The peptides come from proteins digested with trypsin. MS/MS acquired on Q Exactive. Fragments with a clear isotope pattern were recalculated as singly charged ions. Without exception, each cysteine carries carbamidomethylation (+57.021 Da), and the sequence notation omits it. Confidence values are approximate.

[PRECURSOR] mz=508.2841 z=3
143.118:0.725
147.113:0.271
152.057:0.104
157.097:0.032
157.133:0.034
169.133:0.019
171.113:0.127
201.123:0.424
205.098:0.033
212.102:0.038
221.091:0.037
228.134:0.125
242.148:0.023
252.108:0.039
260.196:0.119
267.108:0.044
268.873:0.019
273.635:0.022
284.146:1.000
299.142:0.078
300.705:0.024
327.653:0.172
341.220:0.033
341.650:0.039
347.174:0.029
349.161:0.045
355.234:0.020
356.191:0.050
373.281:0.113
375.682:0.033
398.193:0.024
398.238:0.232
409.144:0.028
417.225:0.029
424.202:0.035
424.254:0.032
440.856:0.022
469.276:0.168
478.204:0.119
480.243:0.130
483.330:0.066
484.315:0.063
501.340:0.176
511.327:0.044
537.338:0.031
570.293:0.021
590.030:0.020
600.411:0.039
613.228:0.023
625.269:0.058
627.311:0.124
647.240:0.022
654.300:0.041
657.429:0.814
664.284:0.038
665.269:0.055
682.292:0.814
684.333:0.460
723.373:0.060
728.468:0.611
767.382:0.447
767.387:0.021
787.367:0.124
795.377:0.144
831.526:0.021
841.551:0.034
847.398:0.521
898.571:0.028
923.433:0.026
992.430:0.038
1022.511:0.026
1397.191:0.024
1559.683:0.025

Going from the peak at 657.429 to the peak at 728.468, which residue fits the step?
They sit 71.039 apart, and that matches alanine (A) (residue mass 71.037).

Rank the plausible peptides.
PNHEFGLAGVQLIK (confidence 0.99)

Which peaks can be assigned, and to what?
147.113 is y(1) | 212.102 is b(2) | 228.134 is internal AGV | 242.148 is internal GLA | 260.196 is y(2) | 300.705 is y(5)²⁺ | 341.220 is internal VQL | 341.650 is b(6)²⁺ | 349.161 is b(3) | 355.234 is internal QLI | 356.191 is internal AGVQ | 373.281 is y(3) | 398.193 is b(7)²⁺ | 398.238 is internal GVQL | 478.204 is b(4) | 483.330 is y(4)-H2O | 484.315 is y(4)-NH3 | 501.340 is y(4) | 600.411 is y(5) | 625.269 is b(5) | 654.300 is a(6) | 657.429 is y(6) | 664.284 is b(6)-H2O | 665.269 is b(6)-NH3 | 682.292 is b(6) | 728.468 is y(7) | 767.382 is a(7) | 795.377 is b(7) | 841.551 is y(8) | 898.571 is y(9) | 923.433 is b(9) | 1022.511 is b(10)